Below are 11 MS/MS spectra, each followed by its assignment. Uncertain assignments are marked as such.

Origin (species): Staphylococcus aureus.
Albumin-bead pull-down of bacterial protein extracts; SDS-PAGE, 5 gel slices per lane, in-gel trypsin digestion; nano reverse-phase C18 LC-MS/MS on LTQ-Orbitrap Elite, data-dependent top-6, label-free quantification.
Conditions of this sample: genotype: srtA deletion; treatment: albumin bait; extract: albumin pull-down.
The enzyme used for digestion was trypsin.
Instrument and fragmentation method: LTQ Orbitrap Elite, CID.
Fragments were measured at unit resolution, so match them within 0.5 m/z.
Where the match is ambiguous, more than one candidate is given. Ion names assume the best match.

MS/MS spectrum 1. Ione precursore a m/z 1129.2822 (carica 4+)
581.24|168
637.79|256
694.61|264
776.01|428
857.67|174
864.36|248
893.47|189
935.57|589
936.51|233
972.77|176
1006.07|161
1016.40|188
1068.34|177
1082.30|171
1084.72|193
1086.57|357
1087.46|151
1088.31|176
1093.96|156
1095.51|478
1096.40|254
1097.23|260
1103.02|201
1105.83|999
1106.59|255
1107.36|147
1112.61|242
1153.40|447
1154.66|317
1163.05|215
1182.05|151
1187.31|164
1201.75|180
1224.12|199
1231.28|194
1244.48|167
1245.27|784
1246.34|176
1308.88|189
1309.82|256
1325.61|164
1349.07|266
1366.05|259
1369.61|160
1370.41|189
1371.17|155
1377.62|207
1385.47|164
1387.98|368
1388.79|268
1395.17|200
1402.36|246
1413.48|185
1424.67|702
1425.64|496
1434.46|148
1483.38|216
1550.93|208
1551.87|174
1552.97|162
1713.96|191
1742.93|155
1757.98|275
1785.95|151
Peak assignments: no ion series assigned
Top hit: none found

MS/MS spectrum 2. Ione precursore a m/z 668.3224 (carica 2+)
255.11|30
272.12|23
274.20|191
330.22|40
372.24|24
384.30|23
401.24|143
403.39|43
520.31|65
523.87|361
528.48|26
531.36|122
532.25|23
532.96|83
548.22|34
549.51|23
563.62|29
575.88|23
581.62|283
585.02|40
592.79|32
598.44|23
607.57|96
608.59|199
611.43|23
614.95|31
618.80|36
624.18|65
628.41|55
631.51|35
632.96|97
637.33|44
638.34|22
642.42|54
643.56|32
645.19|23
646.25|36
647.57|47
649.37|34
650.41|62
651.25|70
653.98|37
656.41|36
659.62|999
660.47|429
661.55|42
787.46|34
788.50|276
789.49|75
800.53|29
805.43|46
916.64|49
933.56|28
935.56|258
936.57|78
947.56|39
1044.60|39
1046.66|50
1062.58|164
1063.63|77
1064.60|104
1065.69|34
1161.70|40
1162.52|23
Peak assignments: 272.12 b2 | 274.20 y2 | 401.24 b3 | 403.39 y3 | 520.31 a4 | 523.87 y8-H2O++ | 531.36 y4 | 532.25 y4 isotope | 532.96 y8++ | 548.22 b4 | 581.62 y9++ or b9++ | 642.42 y5-H2O | 659.62 prec-H2O++ | 787.46 b6-H2O | 788.50 y6 | 789.49 y6 isotope | 805.43 b6 | 933.56 b7 | 935.56 y7 | 936.57 y7 isotope | 1044.60 b8-H2O | 1046.66 y8-H2O | 1062.58 b8 | 1063.63 b8 isotope | 1064.60 y8 | 1065.69 y8 isotope
Top hit: C(pam)PEFKEQEVR (75%)

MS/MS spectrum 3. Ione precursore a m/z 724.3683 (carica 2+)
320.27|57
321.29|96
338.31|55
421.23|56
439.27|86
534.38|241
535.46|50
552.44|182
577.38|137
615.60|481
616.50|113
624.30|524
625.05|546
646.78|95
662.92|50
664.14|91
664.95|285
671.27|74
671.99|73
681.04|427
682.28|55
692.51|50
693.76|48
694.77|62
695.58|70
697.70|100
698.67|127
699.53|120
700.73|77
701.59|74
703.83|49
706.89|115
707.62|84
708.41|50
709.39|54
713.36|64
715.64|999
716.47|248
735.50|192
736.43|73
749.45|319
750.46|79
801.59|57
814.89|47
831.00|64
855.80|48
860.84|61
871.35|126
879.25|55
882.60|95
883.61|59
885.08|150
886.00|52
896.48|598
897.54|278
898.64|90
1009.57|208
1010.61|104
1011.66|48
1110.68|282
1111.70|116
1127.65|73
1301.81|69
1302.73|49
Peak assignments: 421.23 b3-H2O | 439.27 b3 | 534.38 b4-H2O | 552.44 b4 | 715.64 prec-H2O++ | 749.45 y6 | 750.46 y6 isotope | 896.48 y7 | 897.54 y7 isotope | 1009.57 y8 | 1010.61 y8 isotope | 1301.81 b10 | 1302.73 b10 isotope
Top hit: FYKLFQMAEE(me)K (20%); else FYKLFQMAE(me)EK (20%)
The site of the modification is ambiguous.

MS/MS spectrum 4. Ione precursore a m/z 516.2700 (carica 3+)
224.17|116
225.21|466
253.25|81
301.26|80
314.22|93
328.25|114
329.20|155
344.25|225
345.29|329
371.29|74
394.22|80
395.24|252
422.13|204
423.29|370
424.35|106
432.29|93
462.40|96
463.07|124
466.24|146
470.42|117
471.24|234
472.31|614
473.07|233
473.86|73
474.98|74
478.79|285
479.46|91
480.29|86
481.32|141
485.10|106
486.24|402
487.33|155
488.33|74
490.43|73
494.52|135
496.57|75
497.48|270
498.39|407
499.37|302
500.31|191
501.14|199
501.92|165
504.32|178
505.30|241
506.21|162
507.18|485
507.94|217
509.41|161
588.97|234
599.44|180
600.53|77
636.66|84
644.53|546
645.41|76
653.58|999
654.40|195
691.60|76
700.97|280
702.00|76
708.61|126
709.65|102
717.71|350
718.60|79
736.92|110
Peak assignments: 224.17 b2-H2O | 225.21 b2-NH3 | 474.98 b7++ | 588.97 y9++ | 599.44 y5 | 600.53 y5 isotope | 636.66 b10++ | 653.58 y10++ | 700.97 b11++ | 717.71 y11++
Top hit: LKEC(cam)C(cam)EKPLLEK (55%)

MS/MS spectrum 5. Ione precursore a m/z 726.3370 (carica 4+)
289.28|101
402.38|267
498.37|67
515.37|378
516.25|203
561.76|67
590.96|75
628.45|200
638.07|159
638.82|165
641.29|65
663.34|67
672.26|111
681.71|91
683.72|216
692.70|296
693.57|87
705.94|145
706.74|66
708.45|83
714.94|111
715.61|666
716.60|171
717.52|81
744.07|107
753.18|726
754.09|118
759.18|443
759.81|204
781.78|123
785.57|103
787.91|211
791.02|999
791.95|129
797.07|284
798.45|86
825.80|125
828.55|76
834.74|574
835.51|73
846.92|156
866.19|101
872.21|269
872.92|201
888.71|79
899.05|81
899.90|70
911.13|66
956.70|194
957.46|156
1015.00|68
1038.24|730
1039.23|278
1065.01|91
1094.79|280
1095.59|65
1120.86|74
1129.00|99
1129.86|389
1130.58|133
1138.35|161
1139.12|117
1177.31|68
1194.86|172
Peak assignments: 289.28 y2 | 402.38 y3 | 498.37 y4-NH3 | 515.37 y4 | 628.45 y5 | 715.61 y6 | 716.60 y6 isotope | 753.18 y18+++ or b18-H2O+++ | 759.18 b18+++ | 828.55 y7 | 834.74 b13++ or b20+++ | 899.05 b14++ | 956.70 b15++ | 1038.24 b16++ | 1094.79 b17++ | 1129.00 y18++ or b18-H2O++ | 1138.35 b18++ | 1177.31 y19++ | 1194.86 b19++
Top hit: C(cam)C(cam)TKPESE(me)RM(ox)PC(cam)TEDYLSLILNR (30%); else C(cam)C(cam)TKPE(me)SERM(ox)PC(cam)TEDYLSLILNR (25%); else C(cam)C(cam)TKPESER(me)M(ox)PC(cam)TEDYLSLILNR (15%); else C(cam)C(cam)TKPESERM(ox)PC(cam)TE(me)DYLSLILNR (10%)
The site of the modification is ambiguous.

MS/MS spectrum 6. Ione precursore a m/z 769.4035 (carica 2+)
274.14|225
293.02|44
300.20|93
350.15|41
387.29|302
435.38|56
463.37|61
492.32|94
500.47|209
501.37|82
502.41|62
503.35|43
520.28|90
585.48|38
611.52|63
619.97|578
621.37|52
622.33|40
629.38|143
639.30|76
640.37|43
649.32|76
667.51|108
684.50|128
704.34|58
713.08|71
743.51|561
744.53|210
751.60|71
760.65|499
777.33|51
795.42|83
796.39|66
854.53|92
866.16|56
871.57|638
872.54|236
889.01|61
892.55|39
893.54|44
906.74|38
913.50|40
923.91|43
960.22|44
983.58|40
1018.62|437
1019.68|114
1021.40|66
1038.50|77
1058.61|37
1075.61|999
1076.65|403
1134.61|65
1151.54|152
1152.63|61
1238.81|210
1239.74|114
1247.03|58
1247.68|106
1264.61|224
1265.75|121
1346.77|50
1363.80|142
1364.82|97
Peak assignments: 274.14 b3 | 300.20 y2-NH3 | 743.51 b8 | 744.53 b8 isotope | 760.65 prec-H2O++ | 795.42 y6 | 1247.68 y11-NH3 | 1264.61 y11 | 1265.75 y11 isotope | 1346.77 b13-NH3 | 1363.80 b13 | 1364.82 b13 isotope
Top hit: ASDVQGNAYITTK(me)R (45%)

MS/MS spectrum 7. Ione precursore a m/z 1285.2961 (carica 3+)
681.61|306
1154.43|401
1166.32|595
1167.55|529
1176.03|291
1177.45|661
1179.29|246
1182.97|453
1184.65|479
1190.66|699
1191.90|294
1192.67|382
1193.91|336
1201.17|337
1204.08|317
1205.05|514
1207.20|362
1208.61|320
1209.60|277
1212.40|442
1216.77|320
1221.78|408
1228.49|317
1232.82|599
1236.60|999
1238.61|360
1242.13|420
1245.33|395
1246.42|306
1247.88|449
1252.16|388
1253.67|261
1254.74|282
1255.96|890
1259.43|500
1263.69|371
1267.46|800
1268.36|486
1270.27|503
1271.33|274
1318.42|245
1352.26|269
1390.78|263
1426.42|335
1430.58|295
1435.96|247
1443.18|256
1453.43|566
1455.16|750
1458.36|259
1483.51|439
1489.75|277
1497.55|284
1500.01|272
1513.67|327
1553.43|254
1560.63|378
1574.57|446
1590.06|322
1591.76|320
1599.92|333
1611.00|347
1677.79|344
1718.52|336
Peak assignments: 1177.45 y31+++ | 1192.67 b21++ | 1212.40 y10 or b22-H2O++ | 1267.46 y22++ | 1435.96 b26++
Top hit: D(-h2o)NIPEGRQATRTM(ox)QALPYNTQGNSNNYLHLSVPR (10%); else DNIPEGRQATRT(-h2o)M(ox)QALPYNTQGNSNNYLHLSVPR (5%); else DNIPEGRQATRTM(ox)QALPYNT(-h2o)QGNSNNYLHLSVPR (5%); else DNIPEGRQAT(-h2o)RTM(ox)QALPYNTQGNSNNYLHLSVPR (5%)
The site of the modification is ambiguous.

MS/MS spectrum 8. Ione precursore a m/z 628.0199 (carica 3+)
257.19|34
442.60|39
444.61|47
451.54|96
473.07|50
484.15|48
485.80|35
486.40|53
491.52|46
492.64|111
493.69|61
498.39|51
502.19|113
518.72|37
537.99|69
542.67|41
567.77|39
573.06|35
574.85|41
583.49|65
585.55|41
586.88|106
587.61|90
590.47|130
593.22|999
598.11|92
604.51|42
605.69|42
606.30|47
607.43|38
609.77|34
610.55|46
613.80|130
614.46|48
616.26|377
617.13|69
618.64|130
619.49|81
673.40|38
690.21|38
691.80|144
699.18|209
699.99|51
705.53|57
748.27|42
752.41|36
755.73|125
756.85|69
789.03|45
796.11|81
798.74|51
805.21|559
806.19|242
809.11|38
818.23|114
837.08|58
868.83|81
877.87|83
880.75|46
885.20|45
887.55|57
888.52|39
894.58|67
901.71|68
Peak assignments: 590.47 y15+++ | 604.51 y5 | 673.40 y6-H2O | 699.18 y12++ | 752.41 b6 | 755.73 y13++ | 796.11 y14-H2O++ | 805.21 y14++ | 818.23 b14++ | 868.83 b15++ | 887.55 y8 | 888.52 y8 isotope | 894.58 b7
Top hit: LC(cam)VLHEK(me)TPVSEKVTK (40%); else LC(cam)VLHE(me)KTPVSEKVTK (30%); else LC(cam)VLHEKTPVSE(me)KVTK (10%)
The site of the modification is ambiguous.

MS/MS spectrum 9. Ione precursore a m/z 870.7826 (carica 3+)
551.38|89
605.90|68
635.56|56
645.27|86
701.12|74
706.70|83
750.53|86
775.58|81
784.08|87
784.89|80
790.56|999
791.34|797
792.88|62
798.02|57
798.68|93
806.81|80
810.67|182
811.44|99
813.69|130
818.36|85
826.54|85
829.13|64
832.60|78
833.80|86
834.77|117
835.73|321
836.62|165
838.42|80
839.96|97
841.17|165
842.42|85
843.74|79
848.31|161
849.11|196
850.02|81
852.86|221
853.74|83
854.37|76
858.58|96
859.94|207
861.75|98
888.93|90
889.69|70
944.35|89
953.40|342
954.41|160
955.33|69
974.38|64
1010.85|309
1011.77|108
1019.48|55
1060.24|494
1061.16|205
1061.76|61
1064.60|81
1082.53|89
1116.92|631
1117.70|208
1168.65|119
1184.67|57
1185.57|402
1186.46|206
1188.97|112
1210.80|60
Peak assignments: no ion series assigned
Top hit: none found

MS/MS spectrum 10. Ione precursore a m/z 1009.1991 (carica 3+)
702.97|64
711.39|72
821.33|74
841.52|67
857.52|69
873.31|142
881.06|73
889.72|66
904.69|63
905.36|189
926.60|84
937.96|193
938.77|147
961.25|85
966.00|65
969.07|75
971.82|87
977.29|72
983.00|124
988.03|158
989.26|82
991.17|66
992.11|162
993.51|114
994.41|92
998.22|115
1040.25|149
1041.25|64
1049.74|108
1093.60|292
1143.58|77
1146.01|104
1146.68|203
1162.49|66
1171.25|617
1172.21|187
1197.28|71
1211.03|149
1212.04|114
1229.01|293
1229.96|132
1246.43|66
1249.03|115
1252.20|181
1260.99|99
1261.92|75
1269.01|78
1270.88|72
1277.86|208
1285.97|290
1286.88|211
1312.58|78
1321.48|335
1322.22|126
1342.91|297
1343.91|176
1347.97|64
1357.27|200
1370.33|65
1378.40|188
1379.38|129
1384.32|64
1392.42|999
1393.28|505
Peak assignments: 711.39 y6 | 841.52 b9 | 873.31 y16++ | 971.82 y28+++ | 993.51 y18++ | 1171.25 y22++ | 1229.01 y23++ | 1285.97 y24++ | 1321.48 y25++
Top hit: LTVAANN(deam)GVAQIKPTNSGLYTTVYDKTGK (65%); else LTVAANNGVAQ(deam)IKPTNSGLYTTVYDKTGK (10%)
The site of the modification is ambiguous.

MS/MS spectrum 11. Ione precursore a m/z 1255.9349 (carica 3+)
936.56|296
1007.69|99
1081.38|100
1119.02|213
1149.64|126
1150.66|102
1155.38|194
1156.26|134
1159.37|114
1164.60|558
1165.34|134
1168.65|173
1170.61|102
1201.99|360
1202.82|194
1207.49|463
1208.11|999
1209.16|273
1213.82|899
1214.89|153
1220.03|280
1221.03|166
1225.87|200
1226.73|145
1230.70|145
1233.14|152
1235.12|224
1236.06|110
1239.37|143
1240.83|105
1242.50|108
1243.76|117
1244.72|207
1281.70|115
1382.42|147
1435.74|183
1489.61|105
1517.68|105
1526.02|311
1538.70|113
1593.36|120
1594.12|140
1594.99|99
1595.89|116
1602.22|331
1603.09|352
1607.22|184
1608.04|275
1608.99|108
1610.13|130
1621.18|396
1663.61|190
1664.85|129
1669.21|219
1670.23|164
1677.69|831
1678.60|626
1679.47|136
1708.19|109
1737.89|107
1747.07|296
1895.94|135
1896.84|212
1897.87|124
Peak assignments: 1164.60 b28+++ | 1168.65 y9 | 1207.49 b29+++ | 1281.70 y10 | 1621.18 b26++ | 1677.69 b27++ | 1708.19 y14 | 1895.94 b15
Top hit: C(cam)C(cam)TKPESERMPC(cam)TE(me)DYLSLILNRLC(cam)VLHEK (10%); else C(cam)C(cam)TKPESERMPC(cam)TED(me)YLSLILNRLC(cam)VLHEK (10%); else C(cam)C(cam)TKPE(me)SERMPC(cam)TEDYLSLILNRLC(cam)VLHEK (5%); else C(cam)C(cam)TKPESE(me)RMPC(cam)TEDYLSLILNRLC(cam)VLHEK (5%)
The site of the modification is ambiguous.